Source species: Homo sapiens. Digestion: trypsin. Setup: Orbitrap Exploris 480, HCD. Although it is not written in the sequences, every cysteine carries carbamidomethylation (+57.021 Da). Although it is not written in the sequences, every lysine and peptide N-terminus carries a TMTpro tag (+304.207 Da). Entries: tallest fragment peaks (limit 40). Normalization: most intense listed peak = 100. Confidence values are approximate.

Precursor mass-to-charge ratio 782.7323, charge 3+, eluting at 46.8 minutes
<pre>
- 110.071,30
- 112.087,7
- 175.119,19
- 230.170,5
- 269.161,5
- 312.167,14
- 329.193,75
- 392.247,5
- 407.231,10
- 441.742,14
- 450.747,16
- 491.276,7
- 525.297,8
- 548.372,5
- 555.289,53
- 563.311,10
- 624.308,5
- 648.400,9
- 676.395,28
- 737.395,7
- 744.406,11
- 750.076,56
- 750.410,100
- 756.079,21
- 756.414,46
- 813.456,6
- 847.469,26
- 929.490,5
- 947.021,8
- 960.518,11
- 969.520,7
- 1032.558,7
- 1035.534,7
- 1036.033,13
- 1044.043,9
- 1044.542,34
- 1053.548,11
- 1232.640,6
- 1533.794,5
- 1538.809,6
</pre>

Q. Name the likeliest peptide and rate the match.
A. {"SGGGLHSVAEGVRLS[Phospho]PEPGR": "99%"}

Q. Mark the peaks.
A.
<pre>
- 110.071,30 [imm(H)]
- 112.087,7 [imm(R-NH3)]
- 175.119,19 [y1]
- 230.170,5 [?]
- 269.161,5 [?]
- 312.167,14 [y3-NH3]
- 329.193,75 [y3]
- 392.247,5 [b1]
- 407.231,10 [b6^2+]
- 441.742,14 [b7-H2O^2+]
- 450.747,16 [b7^2+]
- 491.276,7 [b8-H2O^2+]
- 525.297,8 [y10-H3PO4^2+]
- 548.372,5 [?]
- 555.289,53 [y5]
- 563.311,10 [b4]
- 624.308,5 [y6-H3PO4]
- 648.400,9 [a5]
- 676.395,28 [b5]
- 737.395,7 [y7-H3PO4]
- 744.406,11 [?]
- 750.076,56 [parent-H3PO4^3+]
- 750.410,100 [parent-H3PO4^3+ 13C]
- 756.079,21 [?]
- 756.414,46 [b13^2+]
- 813.456,6 [b6]
- 847.469,26 [b15-H3PO4^2+]
- 929.490,5 [?]
- 947.021,8 [?]
- 960.518,11 [b17-H3PO4^2+]
- 969.520,7 [?]
- 1032.558,7 [?]
- 1035.534,7 [?]
- 1036.033,13 [?]
- 1044.043,9 [?]
- 1044.542,34 [?]
- 1053.548,11 [?]
- 1232.640,6 [?]
- 1533.794,5 [?]
- 1538.809,6 [?]
</pre>

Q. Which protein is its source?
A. Box C/D snoRNA protein 1 (ZNHIT6, Q9NWK9), residues 11 to 30.

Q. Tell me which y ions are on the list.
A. y1, y3 and y5.

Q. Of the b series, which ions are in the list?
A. b1, b4, b5, b6, b7 and b13.